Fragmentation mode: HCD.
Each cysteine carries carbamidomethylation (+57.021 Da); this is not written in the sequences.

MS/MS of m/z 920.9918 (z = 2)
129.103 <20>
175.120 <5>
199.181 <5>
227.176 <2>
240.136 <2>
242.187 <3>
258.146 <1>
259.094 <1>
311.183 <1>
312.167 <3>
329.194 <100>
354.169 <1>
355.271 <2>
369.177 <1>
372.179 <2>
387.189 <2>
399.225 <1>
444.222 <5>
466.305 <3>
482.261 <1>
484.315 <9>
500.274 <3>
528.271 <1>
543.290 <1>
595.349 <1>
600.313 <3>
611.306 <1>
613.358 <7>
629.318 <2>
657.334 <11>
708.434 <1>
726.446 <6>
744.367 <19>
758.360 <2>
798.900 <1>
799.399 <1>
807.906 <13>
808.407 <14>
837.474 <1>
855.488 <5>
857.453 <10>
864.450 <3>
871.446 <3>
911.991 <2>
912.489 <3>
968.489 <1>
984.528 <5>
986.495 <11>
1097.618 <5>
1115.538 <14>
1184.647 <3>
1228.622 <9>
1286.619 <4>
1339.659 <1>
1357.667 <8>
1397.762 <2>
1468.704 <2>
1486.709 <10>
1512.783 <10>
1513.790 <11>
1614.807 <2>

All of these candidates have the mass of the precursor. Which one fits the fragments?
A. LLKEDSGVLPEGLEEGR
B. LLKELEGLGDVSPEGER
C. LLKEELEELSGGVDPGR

Candidate C. Per candidate, the matched b and y ions number 9 for A, 11 for B and 27 for C.

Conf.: firm, 99%
Annotated peaks:
- y1, 175.120
- a2, 199.181
- b2, 227.176
- internal KE-H2O, 240.136
- internal LK, 242.187
- internal KE, 258.146
- internal EE, 259.094
- y3-H2O, 311.183
- y3-NH3, 312.167
- y3, 329.194
- internal EEL-H2O, 354.169
- b3, 355.271
- internal GVDP, 369.177
- internal EEL, 372.179
- internal KEE, 387.189
- y4, 444.222
- b4-H2O, 466.305
- b4, 484.315
- internal LKEE, 500.274
- y5, 543.290
- b5-H2O, 595.349
- y6, 600.313
- b5, 613.358
- y7, 657.334
- b6-H2O, 708.434
- b6, 726.446
- y8, 744.367
- y15-H2O++, 798.900
- y15-NH3++, 799.399
- y15++, 807.906
- y15++ iso1, 808.407
- b7-H2O, 837.474
- b7, 855.488
- y9, 857.453
- y16++, 864.450
- prec-H2O++, 911.991
- prec-H2O++ iso1, 912.489
- y10-H2O, 968.489
- b8, 984.528
- y10, 986.495
- b9, 1097.618
- y11, 1115.538
- b10, 1184.647
- y12, 1228.622
- y13-H2O, 1339.659
- y13, 1357.667
- b13, 1397.762
- y14-H2O, 1468.704
- y14, 1486.709
- b14, 1512.783
- b14 iso1, 1513.790
- y15, 1614.807